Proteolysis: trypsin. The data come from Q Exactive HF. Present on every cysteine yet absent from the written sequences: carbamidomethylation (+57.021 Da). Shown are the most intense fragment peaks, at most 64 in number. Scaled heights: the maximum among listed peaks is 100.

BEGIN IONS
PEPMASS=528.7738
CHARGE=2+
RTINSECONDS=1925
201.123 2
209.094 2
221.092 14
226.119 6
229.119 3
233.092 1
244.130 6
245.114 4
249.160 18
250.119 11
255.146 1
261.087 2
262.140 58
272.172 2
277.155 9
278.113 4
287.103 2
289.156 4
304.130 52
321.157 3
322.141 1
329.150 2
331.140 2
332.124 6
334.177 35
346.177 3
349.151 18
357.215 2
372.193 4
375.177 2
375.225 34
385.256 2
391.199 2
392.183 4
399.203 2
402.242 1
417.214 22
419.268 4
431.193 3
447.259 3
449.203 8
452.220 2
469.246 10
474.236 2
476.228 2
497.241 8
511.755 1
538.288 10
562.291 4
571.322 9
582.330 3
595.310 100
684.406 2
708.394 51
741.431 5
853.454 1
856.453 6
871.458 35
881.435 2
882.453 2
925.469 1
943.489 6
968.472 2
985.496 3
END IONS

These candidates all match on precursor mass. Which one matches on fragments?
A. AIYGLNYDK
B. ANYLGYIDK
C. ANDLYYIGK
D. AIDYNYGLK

Option B, ANYLGYIDK.

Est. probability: 99%
What each peak is:
m/z 201.123: ID-CO internal
m/z 221.092: GY internal
m/z 229.119: ID internal
m/z 244.130: y2-H2O
m/z 245.114: y2-NH3
m/z 249.160: YL-CO internal
m/z 250.119: NY-CO internal
m/z 262.140: y2
m/z 277.155: YL internal
m/z 278.113: NY internal
m/z 289.156: y5-H2O++
m/z 321.157: a3
m/z 331.140: b3-H2O
m/z 332.124: b3-NH3
m/z 334.177: YLG internal
m/z 349.151: b3
m/z 357.215: y3-H2O
m/z 375.225: y3
m/z 391.199: NYL internal
m/z 392.183: YID internal
m/z 447.259: LGYI internal
m/z 449.203: GYID internal
m/z 497.241: YLGY internal
m/z 538.288: y4
m/z 595.310: y5
m/z 708.394: y6
m/z 853.454: y7-H2O
m/z 871.458: y7
m/z 968.472: y8-NH3
m/z 985.496: y8